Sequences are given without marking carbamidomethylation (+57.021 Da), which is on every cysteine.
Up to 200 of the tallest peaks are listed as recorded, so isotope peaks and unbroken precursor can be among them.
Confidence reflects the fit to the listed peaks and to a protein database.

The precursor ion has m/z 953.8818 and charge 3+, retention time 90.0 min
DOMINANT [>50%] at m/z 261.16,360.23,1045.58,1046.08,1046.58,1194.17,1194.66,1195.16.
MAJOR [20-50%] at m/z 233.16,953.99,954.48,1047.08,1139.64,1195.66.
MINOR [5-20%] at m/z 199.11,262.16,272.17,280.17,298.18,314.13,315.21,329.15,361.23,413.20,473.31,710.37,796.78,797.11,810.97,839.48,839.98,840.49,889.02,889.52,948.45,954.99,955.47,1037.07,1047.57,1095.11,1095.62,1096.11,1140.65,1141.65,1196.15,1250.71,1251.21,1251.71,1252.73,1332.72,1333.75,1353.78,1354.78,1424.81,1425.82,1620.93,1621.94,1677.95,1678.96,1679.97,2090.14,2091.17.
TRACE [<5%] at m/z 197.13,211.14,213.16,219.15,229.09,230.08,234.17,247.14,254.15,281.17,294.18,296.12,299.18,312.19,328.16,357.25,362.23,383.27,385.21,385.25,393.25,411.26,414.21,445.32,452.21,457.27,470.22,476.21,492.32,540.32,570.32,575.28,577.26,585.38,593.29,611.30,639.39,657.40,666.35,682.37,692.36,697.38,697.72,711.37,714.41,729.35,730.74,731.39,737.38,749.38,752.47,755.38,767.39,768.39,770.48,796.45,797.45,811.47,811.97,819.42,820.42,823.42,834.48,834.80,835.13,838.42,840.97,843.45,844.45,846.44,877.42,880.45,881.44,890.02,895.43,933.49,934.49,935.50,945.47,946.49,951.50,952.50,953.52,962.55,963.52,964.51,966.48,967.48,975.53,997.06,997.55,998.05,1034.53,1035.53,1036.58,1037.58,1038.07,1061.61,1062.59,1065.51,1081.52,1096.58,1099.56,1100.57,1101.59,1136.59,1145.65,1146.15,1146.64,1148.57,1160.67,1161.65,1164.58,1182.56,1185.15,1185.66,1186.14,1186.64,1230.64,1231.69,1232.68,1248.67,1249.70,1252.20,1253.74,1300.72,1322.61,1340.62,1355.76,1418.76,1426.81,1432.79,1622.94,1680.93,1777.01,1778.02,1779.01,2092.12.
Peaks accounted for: y(20) 2+ isotope = 1046.08 | b(2) = 261.16 | y(20) 2+ = 1045.58 | y(23) 2+ isotope = 1194.66 | b(3) = 360.23 | y(20) 2+ 2nd isotope = 1046.58 | y(23) 2+ = 1194.17 | y(23) 2+ 2nd isotope = 1195.16 | y(10) = 1139.64 | y(23) 2+ 3rd isotope = 1195.66 | y(20) 2+ 3rd isotope = 1047.08 | a(2) = 233.16 | y(16) = 1677.95 | y(10) isotope = 1140.65 | y(16) isotope = 1678.96 | b(3) isotope = 361.23 | int(PTV-H2O) = 280.17 | b(2) isotope = 262.16 | y(16) 2+ = 839.48 | y(15) = 1620.93 | y(16) 2+ isotope = 839.98 | y(21) 2+ isotope = 1095.62 | y(15) isotope = 1621.94 | int(VPSE) = 413.20 | y(12) = 1353.78 | y(13) = 1424.81 | y(16) 2nd isotope = 1679.97 | b(4) = 473.31 | y(24) 2+ isotope = 1251.21 | y(13) isotope = 1425.82 | int(PT) = 199.11 | y(11) = 1252.73 | y(10) 2nd isotope = 1141.65 | y(15) 2+ = 810.97 | y(17) 2+ = 889.02 | y(17) 2+ isotope = 889.52 | int(PTV) = 298.18 | y(12) isotope = 1354.78 | y(21) 2+ = 1095.11 | y(24) 2+ 2nd isotope = 1251.71 | y(24) 2+ = 1250.71 | y(2) = 272.17 | y(20)-NH3 2+ = 1037.07 | int(PSE) = 314.13 | y(20) = 2090.14 | y(17) isotope = 1778.02 | a(4) = 445.32 | y(15) 2+ isotope = 811.47 | y(15) 2nd isotope = 1622.94 | y(22) 2+ isotope = 1146.15 | int(PTVPSE) = 611.30 | y(7) = 843.45 | y(23)-H2O 2+ = 1185.15 | y(17) 2+ 2nd isotope = 890.02 | y(20)-H2O 2+ = 1036.58 | y(23)-H2O 2+ isotope = 1185.66 | b(7)-H2O = 752.47 | y(19) 2+ isotope = 997.55 | y(11) isotope = 1253.74 | y(17) = 1777.01 | int(VLPT) = 411.26 | y(22) 2+ = 1145.65 | y(22) 2+ 2nd isotope = 1146.64 | y(19) 2+ = 997.06 | y(10) 2+ = 570.32 | b(7) = 770.48 | y(5) = 585.38 | int(FV) = 247.14 | int(VL) = 213.16 | y(6) = 714.41 | y(3) = 385.25 | int(PSEVG) = 470.22 | int(LPT) = 312.19 | int(LP) = 211.14 | y(19) 2+ 2nd isotope = 998.05 | a(2) isotope = 234.17 | int(PTV-H2O) isotope = 281.17 | int(PSE-H2O) = 296.12 | y(13) 2nd isotope = 1426.81 | y(7) isotope = 844.45 | int(LPT-H2O) = 294.18 | y(6)-NH3 = 697.38 | int(VGP) = 254.15 | int(VPSE) isotope = 414.21 | y(15) 2+ 2nd isotope = 811.97 | int(TVPS) = 385.21 | b(3) 2nd isotope = 362.23 | int(FV-CO) = 219.15 | int(VP) = 197.13 | int(PTV) isotope = 299.18
Putative peptide: LFVLPTVPSEVGPVATLPAKEESILPR (99%)
Calculated mass: 2858.6157 Da
Mass error: +2.7 ppm
Bonds covered: 19 of 26
Protein: Ribosome biogenesis regulatory protein (Esi_0017_0148, D7FMN3)
Protein positions: 73-99
Measured neutral mass: 2858.624 Da
Residues the ladder does not order: L1-F2, S9-E10, P13-V14, P18-K20, S23-I24, P26-R27

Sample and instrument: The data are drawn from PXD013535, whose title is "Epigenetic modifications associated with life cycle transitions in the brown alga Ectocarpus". Sample: Ectocarpus siliculosus. Sample conditions: strain: Ec32; material: histones from isolated nuclei; extract: acid-extracted histones, SDS-PAGE gel band, protease digest. Enzyme used for proteolysis: trypsin. Fragmentation was carried out by HCD, with Q Exactive HF-X as the instrument.